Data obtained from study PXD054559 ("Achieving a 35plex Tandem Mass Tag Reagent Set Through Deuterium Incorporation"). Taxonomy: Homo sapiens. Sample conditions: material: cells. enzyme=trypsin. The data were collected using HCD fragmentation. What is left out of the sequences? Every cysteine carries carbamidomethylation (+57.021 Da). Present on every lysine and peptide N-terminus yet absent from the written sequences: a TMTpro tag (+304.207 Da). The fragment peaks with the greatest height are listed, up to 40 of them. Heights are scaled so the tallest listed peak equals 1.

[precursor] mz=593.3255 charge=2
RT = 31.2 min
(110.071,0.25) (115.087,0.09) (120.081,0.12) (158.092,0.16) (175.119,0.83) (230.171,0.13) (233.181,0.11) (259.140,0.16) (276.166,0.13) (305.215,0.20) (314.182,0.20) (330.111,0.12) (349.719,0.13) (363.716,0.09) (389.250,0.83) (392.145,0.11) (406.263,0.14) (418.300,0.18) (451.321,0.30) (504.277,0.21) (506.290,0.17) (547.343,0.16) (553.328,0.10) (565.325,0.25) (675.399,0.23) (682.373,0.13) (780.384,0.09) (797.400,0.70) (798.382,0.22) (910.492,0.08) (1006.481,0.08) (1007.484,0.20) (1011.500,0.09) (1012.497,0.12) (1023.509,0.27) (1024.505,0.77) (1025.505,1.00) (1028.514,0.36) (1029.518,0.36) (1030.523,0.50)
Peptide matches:
1. TFEDITR	0.99
Mods: only the fixed ones | Calculated mass: 1184.6362 Da | Backbone bonds with an ion: 6 of 6 | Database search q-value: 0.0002 | Measured neutral mass: 1184.636 Da | Residues the ladder does not order: none
Marked peaks: immonium F at 120.081 | y1-NH3+ at 158.092 | y1+ at 175.119 | y2-NH3+ at 259.140 | y2+ at 276.166 | cleaved tag at 305.215 | y3+ at 389.250 | FED internal at 392.145 | b1+ at 406.263 | y4+ at 504.277 | b2+ at 553.328 | b3+ at 682.373 | y6+ at 780.384 | b4+ at 797.400 | b5+ at 910.492